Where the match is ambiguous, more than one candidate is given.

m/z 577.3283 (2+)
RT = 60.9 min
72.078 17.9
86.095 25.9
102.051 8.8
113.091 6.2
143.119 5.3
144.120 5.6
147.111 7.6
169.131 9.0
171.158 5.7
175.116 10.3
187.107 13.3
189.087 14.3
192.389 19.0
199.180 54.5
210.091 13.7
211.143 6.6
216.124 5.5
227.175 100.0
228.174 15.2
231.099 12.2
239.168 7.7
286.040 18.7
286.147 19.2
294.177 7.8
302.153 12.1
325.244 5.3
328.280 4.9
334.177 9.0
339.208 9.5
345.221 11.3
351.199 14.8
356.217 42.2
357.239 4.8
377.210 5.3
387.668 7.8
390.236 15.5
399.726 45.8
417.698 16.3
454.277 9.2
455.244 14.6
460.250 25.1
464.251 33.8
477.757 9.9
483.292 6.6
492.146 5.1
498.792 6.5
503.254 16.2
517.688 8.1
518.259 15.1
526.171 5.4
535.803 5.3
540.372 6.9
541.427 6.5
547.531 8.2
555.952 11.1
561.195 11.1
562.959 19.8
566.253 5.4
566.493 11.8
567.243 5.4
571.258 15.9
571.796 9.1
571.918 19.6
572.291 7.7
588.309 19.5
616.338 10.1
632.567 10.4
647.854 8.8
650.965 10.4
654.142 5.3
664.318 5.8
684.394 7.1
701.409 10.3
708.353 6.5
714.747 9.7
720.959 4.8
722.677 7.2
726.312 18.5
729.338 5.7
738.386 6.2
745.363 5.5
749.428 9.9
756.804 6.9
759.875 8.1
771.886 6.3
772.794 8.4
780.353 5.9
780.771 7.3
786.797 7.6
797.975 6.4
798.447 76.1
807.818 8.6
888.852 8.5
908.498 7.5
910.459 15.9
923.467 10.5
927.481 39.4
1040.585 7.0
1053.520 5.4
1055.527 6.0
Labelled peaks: y1 +R = 175.116; y3 +VA = 345.221; y4 +D = 460.250; y5 +Q = 588.309; y6^2 +L = 351.199; y7 +P = 798.447; y7^2 = 399.726; y8 +E = 927.481; y8^2 = 464.251; y9 +L = 1040.585; b2 +LL = 227.175; b3 +E = 356.217; b8 = 908.498; y5-NH3^2 = 286.147; y8-NH3 = 910.459; y8-H2O^2 = 455.244; a2 = 199.180; internal PL = 211.143; immonium V = 72.078; immonium L/I = 86.095
Ranked matches:
- LLEPLQDVAR: 90%
Modified residues: none
Formula: C51H88N14O16
Mass error: -7.1 ppm
Intensity explained: 45%
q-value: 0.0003
Observed mass: 1152.642 Da

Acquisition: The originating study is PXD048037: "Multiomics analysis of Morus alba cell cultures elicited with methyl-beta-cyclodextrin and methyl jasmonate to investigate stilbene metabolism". The biological material was derived from Morus alba. Proteolytic enzyme: trypsin. MS2 spectra: CID, acquired on 6550 iFunnel Q-TOF LC/MS.